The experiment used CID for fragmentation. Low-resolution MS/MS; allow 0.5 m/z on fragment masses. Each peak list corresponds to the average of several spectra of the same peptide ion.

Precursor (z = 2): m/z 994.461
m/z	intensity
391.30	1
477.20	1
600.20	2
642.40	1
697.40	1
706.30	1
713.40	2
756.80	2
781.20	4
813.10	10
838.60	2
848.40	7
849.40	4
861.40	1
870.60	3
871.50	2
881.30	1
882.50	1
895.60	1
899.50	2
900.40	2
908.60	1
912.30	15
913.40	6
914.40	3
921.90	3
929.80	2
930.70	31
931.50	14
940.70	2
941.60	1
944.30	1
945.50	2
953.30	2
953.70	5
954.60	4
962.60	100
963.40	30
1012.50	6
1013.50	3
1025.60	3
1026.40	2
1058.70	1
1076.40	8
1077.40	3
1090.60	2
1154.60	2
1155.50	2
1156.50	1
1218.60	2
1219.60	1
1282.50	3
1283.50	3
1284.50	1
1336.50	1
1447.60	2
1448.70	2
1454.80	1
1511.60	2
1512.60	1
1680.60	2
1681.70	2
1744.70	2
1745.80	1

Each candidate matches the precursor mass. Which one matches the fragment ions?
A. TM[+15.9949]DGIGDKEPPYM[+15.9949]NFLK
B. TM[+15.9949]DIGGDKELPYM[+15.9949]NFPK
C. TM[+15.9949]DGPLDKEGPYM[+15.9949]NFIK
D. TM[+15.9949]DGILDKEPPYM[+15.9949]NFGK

Choice B (TM[+15.9949]DIGGDKELPYM[+15.9949]NFPK).

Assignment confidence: 0.99
Assigned peaks: {"813.10": "y14(2+)", "870.60": "y15(2+)", "912.30": "y7", "913.40": "y7 isotope", "945.50": "b9-H2O", "1025.60": "y8", "1026.40": "y8 isotope", "1076.40": "b10", "1077.40": "b10 isotope", "1154.60": "y9", "1282.50": "y10", "1511.60": "y13", "1512.60": "y13 isotope"}